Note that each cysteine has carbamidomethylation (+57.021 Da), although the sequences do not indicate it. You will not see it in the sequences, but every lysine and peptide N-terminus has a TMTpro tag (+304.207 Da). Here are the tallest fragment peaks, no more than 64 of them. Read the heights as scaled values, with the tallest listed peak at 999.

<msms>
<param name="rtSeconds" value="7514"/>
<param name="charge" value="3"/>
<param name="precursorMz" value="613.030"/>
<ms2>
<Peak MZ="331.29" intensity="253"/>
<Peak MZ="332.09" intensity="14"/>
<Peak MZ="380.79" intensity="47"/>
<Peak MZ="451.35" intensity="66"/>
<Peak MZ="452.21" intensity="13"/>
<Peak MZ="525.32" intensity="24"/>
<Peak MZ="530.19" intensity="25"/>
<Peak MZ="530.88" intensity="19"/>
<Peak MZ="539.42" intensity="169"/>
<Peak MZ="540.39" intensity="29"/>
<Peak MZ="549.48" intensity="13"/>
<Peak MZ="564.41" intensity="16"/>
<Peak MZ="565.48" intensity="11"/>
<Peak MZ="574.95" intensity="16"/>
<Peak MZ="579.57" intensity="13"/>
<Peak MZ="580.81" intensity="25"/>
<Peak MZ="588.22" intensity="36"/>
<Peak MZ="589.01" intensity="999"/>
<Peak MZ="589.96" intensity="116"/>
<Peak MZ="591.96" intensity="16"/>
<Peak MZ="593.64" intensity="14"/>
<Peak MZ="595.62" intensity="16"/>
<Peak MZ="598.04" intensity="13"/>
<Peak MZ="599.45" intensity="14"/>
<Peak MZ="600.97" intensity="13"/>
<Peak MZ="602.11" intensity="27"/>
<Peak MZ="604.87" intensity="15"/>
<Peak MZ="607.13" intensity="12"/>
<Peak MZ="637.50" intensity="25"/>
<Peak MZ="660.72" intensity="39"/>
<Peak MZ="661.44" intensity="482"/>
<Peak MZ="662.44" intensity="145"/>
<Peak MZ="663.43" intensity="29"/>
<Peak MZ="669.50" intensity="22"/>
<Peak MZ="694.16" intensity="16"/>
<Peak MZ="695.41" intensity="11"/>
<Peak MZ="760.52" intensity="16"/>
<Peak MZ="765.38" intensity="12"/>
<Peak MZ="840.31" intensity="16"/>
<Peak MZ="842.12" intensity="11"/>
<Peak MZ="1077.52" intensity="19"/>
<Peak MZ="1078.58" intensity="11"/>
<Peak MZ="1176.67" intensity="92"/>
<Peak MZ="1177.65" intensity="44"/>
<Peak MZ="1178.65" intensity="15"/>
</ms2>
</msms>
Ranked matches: {"SLANSGGWVPIK": "probable"}
Mods: only the fixed ones | Calculated monoisotopic mass: 1836.0755 Da | Intensity explained: 77% | Backbone bonds with an ion: 4 of 11 | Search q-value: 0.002 | Protein: Centrosomal protein CCDC61 (CCDC61, Q9Y6R9) | Protein positions: 469-480 | Taxon: Homo sapiens | Precursor neutral mass: 1836.068 Da
Marked peaks: 589.01 [b9^2] | 661.44 [y3] | 331.29 [y3^2] | 539.42 [b8^2] | 662.44 [y3+i] | 1176.67 [b9] | 451.35 [y1] | 380.79 [y4^2] | 1177.65 [b9+i] | 637.50 [b10^2] | 530.19 [b8-H2O^2] | 452.21 [y1+i]

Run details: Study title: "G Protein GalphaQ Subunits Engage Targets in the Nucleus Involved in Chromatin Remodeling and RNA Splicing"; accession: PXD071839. In terms of species, the sample is from Homo sapiens. Sample details: strain: HEK293A; material: cells; extract: streptavidin pulldown of biotinylated proteins; multiplexed conditions: Galphaq(Q209L)-TurboID, Galphaq(wild type)-TurboID, TurboID-CaaX control. Enzyme: trypsin. Instrument and fragmentation method: Orbitrap Fusion, CID. Fragments were measured at unit resolution, so match them within 0.5 m/z.